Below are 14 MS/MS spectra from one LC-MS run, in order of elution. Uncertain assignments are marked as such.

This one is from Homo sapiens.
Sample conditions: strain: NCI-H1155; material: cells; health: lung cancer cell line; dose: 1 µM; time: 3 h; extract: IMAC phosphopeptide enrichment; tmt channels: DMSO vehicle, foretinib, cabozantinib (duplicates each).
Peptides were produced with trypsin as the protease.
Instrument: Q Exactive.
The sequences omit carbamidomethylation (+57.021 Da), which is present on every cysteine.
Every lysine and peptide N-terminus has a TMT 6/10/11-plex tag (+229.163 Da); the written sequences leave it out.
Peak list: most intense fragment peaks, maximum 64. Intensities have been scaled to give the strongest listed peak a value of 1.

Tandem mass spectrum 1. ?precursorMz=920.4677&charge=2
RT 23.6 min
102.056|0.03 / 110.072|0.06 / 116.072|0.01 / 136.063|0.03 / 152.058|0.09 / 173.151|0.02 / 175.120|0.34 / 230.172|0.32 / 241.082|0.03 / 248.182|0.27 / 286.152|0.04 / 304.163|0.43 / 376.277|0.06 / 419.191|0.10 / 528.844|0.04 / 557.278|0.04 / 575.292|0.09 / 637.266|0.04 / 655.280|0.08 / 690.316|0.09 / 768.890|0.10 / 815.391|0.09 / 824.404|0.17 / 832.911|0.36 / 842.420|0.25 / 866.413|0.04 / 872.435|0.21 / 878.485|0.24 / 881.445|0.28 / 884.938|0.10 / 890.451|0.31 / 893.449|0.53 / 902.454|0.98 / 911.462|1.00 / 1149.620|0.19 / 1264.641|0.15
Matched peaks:
y1: 175.12
y2: 304.16
y3: 419.19
y4: 575.29
y5: 690.32
b6: 878.49
b8: 1149.62
b9: 1264.64
b12++: 832.91
y2-H2O: 286.15
y4-H2O: 557.28
b12-NH3++: 824.40
prec-NH3++: 911.46
immonium E: 102.06
intact tag: 230.17
Rank 1: YGSIIDRDDRDER isolated at M+1
Assignment confidence: 99%
Alternative assignments: none
Calculated monoisotopic mass: 1837.9121 Da | Observed mass: 1838.921 Da (M+1 peak)

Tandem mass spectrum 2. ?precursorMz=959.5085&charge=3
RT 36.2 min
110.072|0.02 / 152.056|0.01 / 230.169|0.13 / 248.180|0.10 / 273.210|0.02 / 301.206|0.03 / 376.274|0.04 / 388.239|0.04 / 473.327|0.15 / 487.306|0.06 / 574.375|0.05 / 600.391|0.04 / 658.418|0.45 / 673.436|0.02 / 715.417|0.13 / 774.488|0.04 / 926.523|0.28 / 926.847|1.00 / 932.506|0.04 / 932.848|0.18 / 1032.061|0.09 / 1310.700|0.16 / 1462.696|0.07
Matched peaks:
y1: 376.27
y2: 473.33
y3: 574.38
y4: 673.44
y5: 774.49
y8++: 658.42
b1: 301.21
b2: 388.24
b3: 487.31
b4: 600.39
b5: 715.42
y17-H3PO4++: 1032.06
b14-H3PO4: 1462.70
a1: 273.21
intact tag: 230.17
Rank 1: ASVLDTSMSAGSGS(ph)PSKTVTPK isolated at M+1
Assignment confidence: 65%
Alternative assignments: ASVLDTS(ph)MSAGSGSPSKTVTPK isolated at M+1, probability 10%; ASVLDTSMS(ph)AGSGSPSKTVTPK isolated at M+1, probability 10%; ASVLDTSMSAGS(ph)GSPSKTVTPK isolated at M+1, probability 5%
The doubt is over which residue is modified.
Observed mass: 2875.504 Da (M+1 peak)

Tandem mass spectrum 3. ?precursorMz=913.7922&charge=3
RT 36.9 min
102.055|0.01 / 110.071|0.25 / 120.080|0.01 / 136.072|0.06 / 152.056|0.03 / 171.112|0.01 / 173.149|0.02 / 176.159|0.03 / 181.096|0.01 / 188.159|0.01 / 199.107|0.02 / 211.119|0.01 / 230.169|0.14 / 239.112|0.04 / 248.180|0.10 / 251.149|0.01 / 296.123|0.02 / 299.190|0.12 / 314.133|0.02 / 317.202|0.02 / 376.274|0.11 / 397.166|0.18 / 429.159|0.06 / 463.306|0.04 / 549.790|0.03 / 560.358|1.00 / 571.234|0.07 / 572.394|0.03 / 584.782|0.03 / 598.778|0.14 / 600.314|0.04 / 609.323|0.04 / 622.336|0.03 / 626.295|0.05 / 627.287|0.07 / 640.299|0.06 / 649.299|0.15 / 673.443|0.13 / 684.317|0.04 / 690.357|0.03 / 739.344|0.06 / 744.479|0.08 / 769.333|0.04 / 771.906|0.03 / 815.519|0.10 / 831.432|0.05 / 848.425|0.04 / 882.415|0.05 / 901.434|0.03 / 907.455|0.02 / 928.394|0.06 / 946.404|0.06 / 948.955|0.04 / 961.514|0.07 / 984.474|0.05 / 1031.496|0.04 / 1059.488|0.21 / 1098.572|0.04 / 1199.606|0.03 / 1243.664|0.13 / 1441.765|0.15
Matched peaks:
y1: 376.27
y2: 463.31
y3: 560.36
y4: 673.44
y5: 744.48
y6: 815.52
y10: 1243.66
y10++: 622.34
y12: 1441.77
y13++: 771.91
b1: 397.17
b6: 946.40
b7: 1059.49
b8++: 598.78
b9++: 649.30
y14-H2O++: 831.43
b6-H3PO4: 848.43
b6-H2O: 928.39
b7-H3PO4: 961.51
b8-H3PO4: 1098.57
b8-H3PO4++: 549.79
b9-H3PO4: 1199.61
b9-H3PO4++: 600.31
b9-H2O++: 640.30
b11-H2O++: 739.34
b16-H3PO4++: 948.96
b17-H3PO4++: 984.47
a7: 1031.50
prec-H2O+++: 907.46
int TP-CO: 171.11
int TP-H2O: 181.10
int TP: 199.11
int HT-CO: 211.12
int HT: 239.11
int LH: 251.15
int PSE-H2O: 296.12
int PSE: 314.13
int PSED: 429.16
int PSEDAA: 571.23
immonium E: 102.06
immonium H: 110.07
intact tag: 230.17
Rank 1: S(ph)PSTTYLHTPTPSEDAAIPSK isolated at M+1
Assignment confidence: 95%
Alternative assignments: none
Calculated monoisotopic mass: 2737.3617 Da | Observed mass: 2738.355 Da (M+1 peak)

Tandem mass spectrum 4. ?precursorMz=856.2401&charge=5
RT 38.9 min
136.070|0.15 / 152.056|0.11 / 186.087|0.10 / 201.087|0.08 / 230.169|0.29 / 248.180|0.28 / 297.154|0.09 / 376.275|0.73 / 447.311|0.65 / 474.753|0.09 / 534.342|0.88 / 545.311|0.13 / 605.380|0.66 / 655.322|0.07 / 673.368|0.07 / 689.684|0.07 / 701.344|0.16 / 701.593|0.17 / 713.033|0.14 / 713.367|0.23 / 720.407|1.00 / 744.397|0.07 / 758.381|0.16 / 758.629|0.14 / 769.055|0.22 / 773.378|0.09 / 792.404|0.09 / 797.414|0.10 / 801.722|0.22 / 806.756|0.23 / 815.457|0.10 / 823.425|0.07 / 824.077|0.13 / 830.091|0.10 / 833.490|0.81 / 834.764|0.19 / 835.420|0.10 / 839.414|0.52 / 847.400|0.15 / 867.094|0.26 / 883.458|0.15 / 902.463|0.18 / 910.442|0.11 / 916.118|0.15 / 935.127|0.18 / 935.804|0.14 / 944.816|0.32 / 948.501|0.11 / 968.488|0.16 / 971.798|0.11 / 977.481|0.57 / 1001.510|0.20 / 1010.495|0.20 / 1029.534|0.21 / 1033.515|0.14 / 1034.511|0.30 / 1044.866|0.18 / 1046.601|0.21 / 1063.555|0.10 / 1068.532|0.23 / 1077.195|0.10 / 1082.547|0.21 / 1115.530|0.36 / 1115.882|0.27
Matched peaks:
y1: 376.28
y2: 447.31
y3: 534.34
y4: 605.38
y5: 720.41
y6: 833.49
y9: 1046.60
b3: 545.31
b5: 673.37
b6: 744.40
b9: 1029.53
b14++: 773.38
b17++: 948.50
b22+++: 801.72
b23+++: 839.41
b27+++: 977.48
b28+++: 1010.50
b30+++: 1077.20
b19-H3PO4++: 1033.52
int QG: 186.09
int AE: 201.09
intact tag: 230.17
Rank 1: SLDGAAAVDSADRSPRPTS(ph)APAITQGQVAEGGVLDASAK isolated at M+2
Assignment confidence: 30%
Alternative assignments: SLDGAAAVDSADRS(ph)PRPTSAPAITQGQVAEGGVLDASAK isolated at M+2, probability 30%; SLDGAAAVDS(ph)ADRSPRPTSAPAITQGQVAEGGVLDASAK isolated at M+2, probability 15%; SLDGAAAVDSADRSPRPT(ph)SAPAITQGQVAEGGVLDASAK isolated at M+2, probability 10%
The doubt is over which residue is modified.
Observed mass: 4276.164 Da (M+2 peak)

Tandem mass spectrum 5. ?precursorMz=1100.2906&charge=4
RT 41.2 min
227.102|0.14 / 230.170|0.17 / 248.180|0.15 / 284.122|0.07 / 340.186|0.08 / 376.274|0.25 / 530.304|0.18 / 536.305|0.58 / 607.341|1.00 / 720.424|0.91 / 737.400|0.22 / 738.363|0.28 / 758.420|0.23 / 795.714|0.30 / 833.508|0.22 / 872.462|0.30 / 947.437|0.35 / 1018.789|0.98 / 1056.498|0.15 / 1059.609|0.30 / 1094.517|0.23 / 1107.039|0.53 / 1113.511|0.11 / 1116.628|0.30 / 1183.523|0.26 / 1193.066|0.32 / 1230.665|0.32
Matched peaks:
y1: 376.27
y2: 536.31
y3: 607.34
y4: 720.42
y5: 833.51
y7: 1059.61
y8: 1116.63
y9: 1230.67
b3: 530.30
b5: 758.42
b6: 872.46
b9++: 737.40
b15++: 1107.04
b15+++: 738.36
b17++: 1193.07
b17+++: 795.71
b20+++: 947.44
b22+++: 1018.79
b23+++: 1056.50
b24+++: 1094.52
b25+++: 1113.51
int PE: 227.10
int GPE: 284.12
int PEI: 340.19
intact tag: 230.17
Rank 1: QTALDNEKDRDSHEDGDYYEVDINGPEILACK isolated at M+1
Assignment confidence: 55%
Alternative assignments: QTALDNEKDRDSHEDGDYYEVDIN(deam)GPEILACK, probability 40%
The 1 Da shift has two readings: isotope or deamidation.
Observed mass: 4397.133 Da (M+1 peak)

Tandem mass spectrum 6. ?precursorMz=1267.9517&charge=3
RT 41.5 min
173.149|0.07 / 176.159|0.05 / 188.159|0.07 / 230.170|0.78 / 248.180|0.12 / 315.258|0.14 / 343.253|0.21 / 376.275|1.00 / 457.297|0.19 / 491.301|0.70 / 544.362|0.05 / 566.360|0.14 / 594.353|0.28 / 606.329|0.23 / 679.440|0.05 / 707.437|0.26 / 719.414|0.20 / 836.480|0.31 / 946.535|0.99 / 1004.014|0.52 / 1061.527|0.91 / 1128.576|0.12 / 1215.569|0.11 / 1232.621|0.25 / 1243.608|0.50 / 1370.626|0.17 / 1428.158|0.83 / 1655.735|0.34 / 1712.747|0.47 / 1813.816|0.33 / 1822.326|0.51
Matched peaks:
y1: 376.28
y2: 491.30
y3: 606.33
y4: 719.41
y7: 946.54
y10: 1232.62
b1: 343.25
b2: 457.30
b3: 594.35
b4: 707.44
b5: 836.48
b7: 1128.58
b8: 1243.61
b12++: 1004.01
b13++: 1061.53
b19++: 1370.63
b20++: 1428.16
a1: 315.26
a3: 566.36
a4: 679.44
intact tag: 230.17
Rank 1: INHLEYEDQYKDDNFGEGNDGGILDDK isolated at M+1
Assignment confidence: 98%
Alternative assignments: none
Calculated monoisotopic mass: 3799.8422 Da | Observed mass: 3800.833 Da (M+1 peak)

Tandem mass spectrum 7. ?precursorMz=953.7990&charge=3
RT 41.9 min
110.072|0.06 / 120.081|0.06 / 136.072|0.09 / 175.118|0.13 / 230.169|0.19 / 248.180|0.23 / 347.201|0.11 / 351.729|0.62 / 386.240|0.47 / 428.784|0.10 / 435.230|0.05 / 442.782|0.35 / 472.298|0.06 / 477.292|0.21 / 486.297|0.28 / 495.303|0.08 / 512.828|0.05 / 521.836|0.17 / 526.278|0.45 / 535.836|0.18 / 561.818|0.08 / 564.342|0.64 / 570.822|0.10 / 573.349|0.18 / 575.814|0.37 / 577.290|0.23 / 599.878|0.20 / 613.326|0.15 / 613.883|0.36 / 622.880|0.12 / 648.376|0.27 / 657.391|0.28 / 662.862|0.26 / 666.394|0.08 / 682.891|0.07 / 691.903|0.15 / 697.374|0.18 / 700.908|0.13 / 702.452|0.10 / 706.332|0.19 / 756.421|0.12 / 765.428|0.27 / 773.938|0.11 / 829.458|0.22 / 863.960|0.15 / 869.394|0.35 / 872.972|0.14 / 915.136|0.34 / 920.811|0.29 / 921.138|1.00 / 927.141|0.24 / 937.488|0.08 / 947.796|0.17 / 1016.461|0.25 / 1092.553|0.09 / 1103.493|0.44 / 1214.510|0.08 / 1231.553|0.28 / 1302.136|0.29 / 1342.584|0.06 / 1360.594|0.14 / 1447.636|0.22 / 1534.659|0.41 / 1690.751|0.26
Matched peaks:
y1: 175.12
y3: 347.20
y5: 577.29
y6: 706.33
y7: 869.39
y8: 1016.46
y9: 1103.49
y10: 1231.55
y11: 1360.59
y12: 1447.64
y13: 1534.66
y15: 1690.75
b2: 702.45
b2++: 351.73
b3++: 435.23
b7++: 613.33
b8++: 662.86
y11-H2O: 1342.58
b3-H3PO4++: 386.24
b4-H3PO4++: 442.78
b5-H3PO4++: 486.30
b5-H2O++: 526.28
b6-H3PO4++: 535.84
b6-H2O++: 575.81
b7-H3PO4++: 564.34
b9-H3PO4++: 657.39
b9-H2O++: 697.37
b10-H3PO4++: 700.91
b11-H3PO4++: 765.43
b12-H3PO4++: 829.46
b13-H3PO4++: 872.97
b16-H3PO4++: 1092.55
prec-H3PO4+++: 920.81
immonium F: 120.08
intact tag: 230.17
prec-H3PO4+++ iso1: 921.14
Rank 1: KDS(ph)LSVGVSSEQSFYETETAR isolated at M+1
Assignment confidence: 99%
Alternative assignments: none
Calculated monoisotopic mass: 2857.3788 Da | Observed mass: 2858.375 Da (M+1 peak)

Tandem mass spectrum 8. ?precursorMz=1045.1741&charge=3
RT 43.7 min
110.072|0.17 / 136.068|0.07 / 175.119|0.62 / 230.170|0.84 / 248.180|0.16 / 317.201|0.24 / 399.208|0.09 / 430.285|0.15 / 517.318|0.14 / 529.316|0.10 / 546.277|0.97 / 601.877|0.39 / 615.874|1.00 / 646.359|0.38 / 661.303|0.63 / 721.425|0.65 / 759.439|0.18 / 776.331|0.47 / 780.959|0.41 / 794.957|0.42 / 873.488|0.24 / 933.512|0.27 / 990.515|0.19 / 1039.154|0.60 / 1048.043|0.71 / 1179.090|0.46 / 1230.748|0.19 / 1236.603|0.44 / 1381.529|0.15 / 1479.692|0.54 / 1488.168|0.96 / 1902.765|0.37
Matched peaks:
y1: 175.12
y3: 399.21
y4: 546.28
y5: 661.30
y6: 776.33
y11: 1381.53
y15: 1902.77
b1: 317.20
b2: 430.29
b3: 517.32
b4: 646.36
b5: 759.44
b6: 873.49
b7: 1230.75
b7++: 615.87
b9++: 721.43
b10++: 794.96
b12++: 933.51
b14++: 1048.04
b16++: 1179.09
b17++: 1236.60
b21++: 1479.69
prec-NH3+++: 1039.15
immonium H: 110.07
intact tag: 230.17
Rank 1: SLSEINKPNFYNNDFDDDFSHR isolated at M+1
Assignment confidence: 99%
Alternative assignments: none
Calculated monoisotopic mass: 3131.4990 Da | Observed mass: 3132.500 Da (M+1 peak)

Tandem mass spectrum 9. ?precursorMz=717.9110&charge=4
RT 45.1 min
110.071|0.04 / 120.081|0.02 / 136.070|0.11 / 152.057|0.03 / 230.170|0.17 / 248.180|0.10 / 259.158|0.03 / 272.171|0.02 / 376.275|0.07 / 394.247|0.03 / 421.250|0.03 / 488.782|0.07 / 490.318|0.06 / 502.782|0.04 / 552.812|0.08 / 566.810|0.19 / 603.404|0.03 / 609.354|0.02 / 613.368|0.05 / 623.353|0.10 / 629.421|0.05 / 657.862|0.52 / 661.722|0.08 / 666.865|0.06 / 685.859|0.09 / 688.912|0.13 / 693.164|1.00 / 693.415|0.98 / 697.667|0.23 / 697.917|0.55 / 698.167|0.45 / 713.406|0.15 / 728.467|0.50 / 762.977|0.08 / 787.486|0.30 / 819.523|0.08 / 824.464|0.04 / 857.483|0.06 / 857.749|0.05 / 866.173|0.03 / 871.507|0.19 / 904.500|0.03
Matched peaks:
y1: 376.28
y2: 490.32
y3: 603.40
y5: 787.49
y5++: 394.25
y7++: 629.42
y9++: 728.47
b2++: 259.16
b5++: 421.25
b6++: 502.78
b7++: 566.81
b8++: 623.35
y10-H3PO4++: 762.98
y11-H3PO4++: 819.52
b3-NH3: 613.37
b5-NH3: 824.46
b9-H3PO4++: 657.86
prec-H3PO4++++: 693.16
prec-NH3++++: 713.41
intact tag: 230.17
prec-H3PO4++++ iso1: 693.42
Rank 1: MRIPNYQLS(ph)PTKLPSINK isolated at M+1
Assignment confidence: 99%
Alternative assignments: none
Calculated monoisotopic mass: 2866.6113 Da | Observed mass: 2867.615 Da (M+1 peak)

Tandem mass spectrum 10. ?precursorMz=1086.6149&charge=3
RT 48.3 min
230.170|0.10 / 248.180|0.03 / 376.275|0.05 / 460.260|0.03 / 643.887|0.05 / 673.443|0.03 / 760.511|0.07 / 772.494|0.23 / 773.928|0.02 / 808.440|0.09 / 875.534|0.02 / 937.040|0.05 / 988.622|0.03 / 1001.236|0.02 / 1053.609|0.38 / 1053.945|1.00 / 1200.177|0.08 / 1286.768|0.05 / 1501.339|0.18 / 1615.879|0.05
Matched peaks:
y1: 376.28
y5: 760.51
y6: 875.53
y7: 988.62
y8++: 673.44
y10++: 772.49
b2: 460.26
b8: 1286.77
b8++: 643.89
b10++: 773.93
y13-H3PO4++: 937.04
b11-H3PO4: 1615.88
b11-H3PO4++: 808.44
b16-H3PO4++: 1200.18
intact tag: 230.17
Rank 1: TEVALAKDMES(ph)PTKLDVTLAK isolated at M+1
Assignment confidence: 90%
Alternative assignments: none
Calculated monoisotopic mass: 3255.8213 Da | Observed mass: 3256.823 Da (M+1 peak)

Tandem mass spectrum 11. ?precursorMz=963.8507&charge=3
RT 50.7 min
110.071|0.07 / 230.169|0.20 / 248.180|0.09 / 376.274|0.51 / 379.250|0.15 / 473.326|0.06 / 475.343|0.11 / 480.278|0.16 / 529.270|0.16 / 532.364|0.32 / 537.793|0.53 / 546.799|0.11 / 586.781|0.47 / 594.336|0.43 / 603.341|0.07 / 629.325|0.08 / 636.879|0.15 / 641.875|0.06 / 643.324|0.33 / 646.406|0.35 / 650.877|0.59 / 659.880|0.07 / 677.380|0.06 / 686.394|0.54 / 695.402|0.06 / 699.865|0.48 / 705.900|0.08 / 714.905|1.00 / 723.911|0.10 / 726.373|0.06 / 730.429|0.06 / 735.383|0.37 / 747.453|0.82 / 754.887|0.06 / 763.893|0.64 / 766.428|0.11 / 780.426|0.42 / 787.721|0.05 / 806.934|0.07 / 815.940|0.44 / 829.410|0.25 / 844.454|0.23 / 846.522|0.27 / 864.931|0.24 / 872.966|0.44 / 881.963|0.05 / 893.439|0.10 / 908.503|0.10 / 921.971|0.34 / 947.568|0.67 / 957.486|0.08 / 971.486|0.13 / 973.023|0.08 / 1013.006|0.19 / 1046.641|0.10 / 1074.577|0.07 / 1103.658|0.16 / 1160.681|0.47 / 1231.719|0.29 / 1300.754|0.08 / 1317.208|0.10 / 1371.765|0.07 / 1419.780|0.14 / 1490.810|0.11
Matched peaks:
y1: 376.27
y2: 475.34
y3: 532.36
y4: 646.41
y5: 747.45
y6: 846.52
y7: 947.57
y8: 1046.64
y9: 1103.66
y10: 1160.68
y11: 1231.72
y13: 1419.78
y14: 1490.81
b5++: 529.27
b6++: 586.78
b7++: 643.32
b8++: 699.87
b9++: 735.38
b10++: 763.89
b11++: 829.41
b12++: 864.93
b13++: 893.44
b15++: 971.49
y5-NH3: 730.43
b3-H3PO4++: 379.25
b5-H3PO4++: 480.28
b6-H3PO4: 1074.58
b6-H3PO4++: 537.79
b7-H3PO4++: 594.34
b8-H3PO4: 1300.75
b8-H3PO4++: 650.88
b9-H3PO4++: 686.39
b9-H2O++: 726.37
b10-H3PO4++: 714.91
b10-H2O++: 754.89
b11-H3PO4++: 780.43
b12-H3PO4++: 815.94
b13-H3PO4++: 844.45
b14-H3PO4++: 872.97
b16-H3PO4++: 973.02
b16-H2O++: 1013.01
intact tag: 230.17
Rank 1: T(ph)KSSDDLLAGMAGGVTVTNGVK isolated at M+1
Assignment confidence: 80%
Alternative assignments: TKS(ph)SDDLLAGMAGGVTVTNGVK isolated at M+1, probability 20%
The doubt is over which residue is modified.
Observed mass: 2888.530 Da (M+1 peak)

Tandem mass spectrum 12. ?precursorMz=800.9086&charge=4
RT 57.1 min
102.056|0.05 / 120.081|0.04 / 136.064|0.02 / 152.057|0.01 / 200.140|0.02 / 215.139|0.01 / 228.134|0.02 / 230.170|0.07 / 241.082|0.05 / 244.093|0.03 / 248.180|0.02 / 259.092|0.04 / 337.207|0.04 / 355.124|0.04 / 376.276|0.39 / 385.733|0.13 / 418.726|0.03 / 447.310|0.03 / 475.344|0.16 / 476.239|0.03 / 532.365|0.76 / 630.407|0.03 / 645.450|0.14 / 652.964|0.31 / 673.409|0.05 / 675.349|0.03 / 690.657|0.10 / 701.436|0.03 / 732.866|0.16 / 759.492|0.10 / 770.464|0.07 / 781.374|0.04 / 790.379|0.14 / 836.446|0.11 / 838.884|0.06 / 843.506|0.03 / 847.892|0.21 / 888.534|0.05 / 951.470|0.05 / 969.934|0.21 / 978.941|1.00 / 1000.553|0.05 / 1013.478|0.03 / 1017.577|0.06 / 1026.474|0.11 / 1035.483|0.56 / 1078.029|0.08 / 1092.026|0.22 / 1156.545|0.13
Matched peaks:
y1: 376.28
y2: 475.34
y3: 532.37
y4: 645.45
y5: 759.49
y6: 888.53
y7: 1017.58
b5: 836.45
b5++: 418.73
b6: 951.47
b6++: 476.24
b9++: 675.35
b10++: 732.87
b11++: 790.38
b12++: 847.89
b14++: 978.94
b14+++: 652.96
b15++: 1035.48
b15+++: 690.66
b16++: 1092.03
b17++: 1156.55
y7-NH3: 1000.55
b11-H2O++: 781.37
b12-H2O++: 838.88
b14-H2O++: 969.93
b15-H2O++: 1026.47
int NL-CO: 200.14
int NL: 228.13
int EE-H2O: 241.08
int EN: 244.09
int EE: 259.09
immonium E: 102.06
immonium F: 120.08
intact tag: 230.17
Rank 1: RTSFDDRLEDDDFDLIEENLGVK isolated at M+1
Assignment confidence: 99%
Alternative assignments: none
Calculated monoisotopic mass: 3198.6086 Da | Observed mass: 3199.605 Da (M+1 peak)

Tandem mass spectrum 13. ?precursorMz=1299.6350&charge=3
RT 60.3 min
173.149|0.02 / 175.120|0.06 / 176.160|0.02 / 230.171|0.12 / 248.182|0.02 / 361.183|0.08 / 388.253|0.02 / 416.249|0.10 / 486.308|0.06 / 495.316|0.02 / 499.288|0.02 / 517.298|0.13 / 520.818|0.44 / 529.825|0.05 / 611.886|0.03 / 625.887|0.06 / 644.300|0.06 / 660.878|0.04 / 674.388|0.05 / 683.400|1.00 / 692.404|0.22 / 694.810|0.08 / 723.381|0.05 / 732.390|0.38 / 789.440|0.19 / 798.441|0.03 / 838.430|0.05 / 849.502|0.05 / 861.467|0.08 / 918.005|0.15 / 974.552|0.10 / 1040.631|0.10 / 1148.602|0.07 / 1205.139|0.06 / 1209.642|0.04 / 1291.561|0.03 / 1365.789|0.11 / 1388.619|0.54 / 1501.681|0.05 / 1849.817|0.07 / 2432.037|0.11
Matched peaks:
y1: 175.12
y3: 361.18
y6: 644.30
y13: 1291.56
y14: 1388.62
y14++: 694.81
y18: 1849.82
b1: 416.25
b2: 517.30
b4++: 486.31
b8++: 732.39
b10++: 838.43
b2-H2O: 499.29
b5-H3PO4: 1040.63
b5-H3PO4++: 520.82
b7-H3PO4++: 625.89
b8-H3PO4: 1365.79
b8-H3PO4++: 683.40
b8-H2O++: 723.38
b10-H3PO4++: 789.44
b12-H3PO4++: 861.47
b13-H3PO4++: 918.01
b14-H3PO4++: 974.55
b17-H3PO4++: 1148.60
b18-H3PO4++: 1205.14
a1: 388.25
intact tag: 230.17
Rank 1: WTPKS(ph)PLDPDSGLLSCTLPNGFGGQSGPEGER isolated at M+2
Assignment confidence: 99%
Alternative assignments: none
Calculated monoisotopic mass: 3893.8701 Da | Observed mass: 3895.883 Da (M+2 peak)

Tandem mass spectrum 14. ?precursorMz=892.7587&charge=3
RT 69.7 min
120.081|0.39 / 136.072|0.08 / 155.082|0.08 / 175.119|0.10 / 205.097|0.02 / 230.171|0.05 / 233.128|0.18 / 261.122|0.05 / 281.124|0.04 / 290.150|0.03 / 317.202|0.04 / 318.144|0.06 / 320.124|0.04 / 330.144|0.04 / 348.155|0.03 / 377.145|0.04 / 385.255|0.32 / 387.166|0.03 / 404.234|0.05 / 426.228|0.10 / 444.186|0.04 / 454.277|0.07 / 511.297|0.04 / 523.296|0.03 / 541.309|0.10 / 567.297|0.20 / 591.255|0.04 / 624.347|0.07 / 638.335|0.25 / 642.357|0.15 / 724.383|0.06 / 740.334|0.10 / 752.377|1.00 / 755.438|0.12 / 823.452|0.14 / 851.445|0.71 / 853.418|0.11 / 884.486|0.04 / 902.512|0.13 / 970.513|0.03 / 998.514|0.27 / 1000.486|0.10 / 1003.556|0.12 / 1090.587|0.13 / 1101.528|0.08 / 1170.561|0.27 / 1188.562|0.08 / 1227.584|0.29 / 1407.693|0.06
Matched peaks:
y1: 175.12
y3: 385.26
y6: 740.33
y7: 853.42
y8: 1000.49
y9: 1101.53
y10: 1188.56
b1: 317.20
b2: 404.23
b3: 567.30
b4: 638.34
b5: 752.38
b6: 851.45
b7: 998.51
b9: 1170.56
b10: 1227.58
y4-H3PO4: 454.28
y5-H3PO4: 541.31
y6-H3PO4: 642.36
y7-H3PO4: 755.44
y8-H3PO4: 902.51
y9-H3PO4: 1003.56
y10-H3PO4: 1090.59
a5: 724.38
a6: 823.45
a7: 970.51
int GP: 155.08
int FG: 205.10
int PY-CO: 233.13
int PY: 261.12
int GPY: 318.14
int FGD: 320.12
int PYS-H2O: 330.14
int PYS: 348.16
int FGDG: 377.15
immonium F: 120.08
intact tag: 230.17
Rank 1: SSYANVFGDGPYSTFLTSS(ph)PIR isolated at M+1
Assignment confidence: 98%
Alternative assignments: none
Calculated monoisotopic mass: 2674.2519 Da | Observed mass: 2675.254 Da (M+1 peak)